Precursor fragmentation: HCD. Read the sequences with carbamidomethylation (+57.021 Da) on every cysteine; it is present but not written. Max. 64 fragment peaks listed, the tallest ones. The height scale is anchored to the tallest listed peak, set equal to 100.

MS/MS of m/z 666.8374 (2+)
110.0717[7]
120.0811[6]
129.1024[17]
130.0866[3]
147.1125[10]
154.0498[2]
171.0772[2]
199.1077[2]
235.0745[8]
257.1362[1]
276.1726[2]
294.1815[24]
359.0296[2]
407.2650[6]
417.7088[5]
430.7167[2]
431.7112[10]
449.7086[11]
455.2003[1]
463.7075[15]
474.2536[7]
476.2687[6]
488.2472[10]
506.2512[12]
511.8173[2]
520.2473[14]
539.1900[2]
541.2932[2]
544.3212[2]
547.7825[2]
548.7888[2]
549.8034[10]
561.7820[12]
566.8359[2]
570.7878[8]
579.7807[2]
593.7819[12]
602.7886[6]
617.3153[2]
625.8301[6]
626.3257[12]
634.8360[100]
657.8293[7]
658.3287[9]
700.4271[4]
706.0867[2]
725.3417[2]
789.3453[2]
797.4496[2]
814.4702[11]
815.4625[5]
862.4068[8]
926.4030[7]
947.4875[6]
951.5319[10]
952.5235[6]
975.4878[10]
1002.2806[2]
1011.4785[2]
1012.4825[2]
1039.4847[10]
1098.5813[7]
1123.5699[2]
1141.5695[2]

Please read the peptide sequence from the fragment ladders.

Precursor: m/z 666.8374; charge: 2+; neutral mass: 1331.660 Da.

Starting from water plus a proton (19.018), the y series reads from the C-terminus:
y1 147.1125: +128.0947 = K
y2 294.1815: +147.0690 = F
y3 407.2650: +113.0835 = L/I
y4 544.3212: +137.0562 = H
y5 700.4271: +156.1059 = R
y6 814.4702: +114.0431 = N
y7 951.5319: +137.0617 = H
y8 1098.5813: +147.0494 = F
Between the last y ion and the whole peptide (MH+): 234.09 = possibly A + Y, or F + S, or M(+15.99) + S (order not shown)

The b ladder begins at 1.007 (a proton) and is read from the N-terminus:
b2 235.0745: +234.0672 = possibly M(+15.99) + S (order not shown)
b(n) 789.3453: +554.2708 = a gap, left open
b(n) 926.4030: +137.0577 = H
b(n) 1039.4847: +113.0817 = L/I
What remains between the final b ion and the whole peptide (MH+, less water)? 275.17 = possibly F + K (order not shown)

Sequence with mass gaps: <gap 234.0672>FHNRHLFK. Read L as L or I.

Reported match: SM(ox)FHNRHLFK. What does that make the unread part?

- SM(ox): calculated 234.067, observed 234.0672
The whole peptide comes to 1331.656 Da, against 1331.660 measured.

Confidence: 99%
Fragment ions: y1 (147.1125); y2 (294.1815); y3 (407.2650); y4 (544.3212); y5 (700.4271); y6 (814.4702); y7 (951.5319); y7^2 (476.2687); y8 (1098.5813); y8^2 (549.8034); b2 (235.0745); b6 (789.3453); b7 (926.4030); b7^2 (463.7075); b8 (1039.4847); b8^2 (520.2473); b9^2 (593.7819); y1-H2O (129.1024); y1-NH3 (130.0866); y2-H2O (276.1726); y6-NH3 (797.4496); y8-NH3^2 (541.2932); b2-CH4SO (171.0772); b7-CH4SO (862.4068); b7-NH3^2 (455.2003); b8-CH4SO (975.4878); p-CH4SO^2 (634.8360); p-H2O^2 (657.8293); p-NH3^2 (658.3287); imm. H (110.0717); imm. F (120.0811)